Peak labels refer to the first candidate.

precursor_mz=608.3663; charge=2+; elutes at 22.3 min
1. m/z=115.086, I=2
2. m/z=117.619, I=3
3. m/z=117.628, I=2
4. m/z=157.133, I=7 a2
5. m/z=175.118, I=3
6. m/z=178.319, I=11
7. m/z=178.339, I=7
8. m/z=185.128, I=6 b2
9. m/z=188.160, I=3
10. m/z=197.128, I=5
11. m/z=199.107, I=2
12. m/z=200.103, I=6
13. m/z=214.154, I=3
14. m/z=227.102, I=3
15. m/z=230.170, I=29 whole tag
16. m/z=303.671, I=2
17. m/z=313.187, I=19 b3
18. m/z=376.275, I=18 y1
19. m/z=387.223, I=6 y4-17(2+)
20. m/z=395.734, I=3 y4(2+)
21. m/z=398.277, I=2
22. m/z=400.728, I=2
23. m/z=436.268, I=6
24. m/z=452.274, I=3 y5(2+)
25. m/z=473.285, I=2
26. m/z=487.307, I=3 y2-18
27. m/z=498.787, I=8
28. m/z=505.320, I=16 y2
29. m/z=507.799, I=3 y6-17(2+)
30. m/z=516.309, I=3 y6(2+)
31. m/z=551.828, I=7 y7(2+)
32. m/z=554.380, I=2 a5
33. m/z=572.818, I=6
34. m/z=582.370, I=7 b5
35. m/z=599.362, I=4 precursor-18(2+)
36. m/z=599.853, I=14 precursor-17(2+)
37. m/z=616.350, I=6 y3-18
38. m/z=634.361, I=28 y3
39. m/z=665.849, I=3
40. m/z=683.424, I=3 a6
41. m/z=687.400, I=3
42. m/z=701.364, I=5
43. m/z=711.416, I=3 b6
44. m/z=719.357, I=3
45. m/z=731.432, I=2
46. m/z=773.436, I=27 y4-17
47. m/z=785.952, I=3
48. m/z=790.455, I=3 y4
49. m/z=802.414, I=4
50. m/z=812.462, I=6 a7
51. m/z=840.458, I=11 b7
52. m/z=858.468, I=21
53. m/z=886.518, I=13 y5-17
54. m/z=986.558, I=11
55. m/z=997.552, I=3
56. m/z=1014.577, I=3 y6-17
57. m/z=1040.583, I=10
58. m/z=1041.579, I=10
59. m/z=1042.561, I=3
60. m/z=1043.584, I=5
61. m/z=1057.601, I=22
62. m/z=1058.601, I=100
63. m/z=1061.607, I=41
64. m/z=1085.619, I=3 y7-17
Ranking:
- LAQIREEK(tmt) (prob. 99%)
PTMs: a TMT 6/10/11-plex tag on K8; Molecular formula: C50[13C]4H95N14[15N]O16; Theoretical neutral mass: 1214.7186 Da; Share of listed intensity explained: 44%; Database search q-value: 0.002

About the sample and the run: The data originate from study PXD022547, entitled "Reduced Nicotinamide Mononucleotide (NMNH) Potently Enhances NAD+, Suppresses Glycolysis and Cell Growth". Sample: Homo sapiens. Experimental condition: material: cultured cells. Digestion: trypsin. Mass spectrometer Orbitrap Fusion Lumos, fragmentation HCD.